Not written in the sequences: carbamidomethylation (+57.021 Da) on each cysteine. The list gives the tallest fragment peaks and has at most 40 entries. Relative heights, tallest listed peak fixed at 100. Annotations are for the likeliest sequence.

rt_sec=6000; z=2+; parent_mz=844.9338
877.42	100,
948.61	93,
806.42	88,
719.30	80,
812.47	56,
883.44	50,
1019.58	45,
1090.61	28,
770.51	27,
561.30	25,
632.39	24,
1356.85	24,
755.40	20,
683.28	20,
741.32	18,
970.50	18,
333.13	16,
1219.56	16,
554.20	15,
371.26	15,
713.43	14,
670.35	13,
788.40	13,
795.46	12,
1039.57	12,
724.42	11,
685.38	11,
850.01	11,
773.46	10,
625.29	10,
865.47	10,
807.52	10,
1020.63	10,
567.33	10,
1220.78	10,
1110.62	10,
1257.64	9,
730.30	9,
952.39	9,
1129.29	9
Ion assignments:
ion	m/z
y3 +ASR	333.13
y5 +EV	561.30
y6 +A	632.39
y7 +S	719.30
y8 +S	806.42
y9 +A	877.42
y10 +A	948.61
y11 +A	1019.58
y12 +A	1090.61
y13 +E	1219.56
b6	670.35
b7 +A	741.32
b8 +A	812.47
b9 +A	883.44
b10 +S	970.50
b13 +SAE	1257.64
y8-H2O	788.40
b7-NH3	724.42
b9-H2O	865.47
b10-H2O	952.39
b11-H2O	1039.57
b12-H2O	1110.62
a7	713.43
y16^2+ or b8-NH3	795.46
y8 M+1	807.52
y11 M+1	1020.63
Peptide: VQELEAAAASSAEVASR
Probability: 0.99
PTMs: none
Precursor mass error: +9.1 ppm
Intensity explained: 80%
Bond coverage: 11 of 16
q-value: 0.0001

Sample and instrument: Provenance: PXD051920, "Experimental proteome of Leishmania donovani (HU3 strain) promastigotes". Species: Leishmania donovani. Proteins were cut into peptides with trypsin. What were the spectra measured on? LTQ Orbitrap Velos. Fragment tolerance: 0.5 m/z.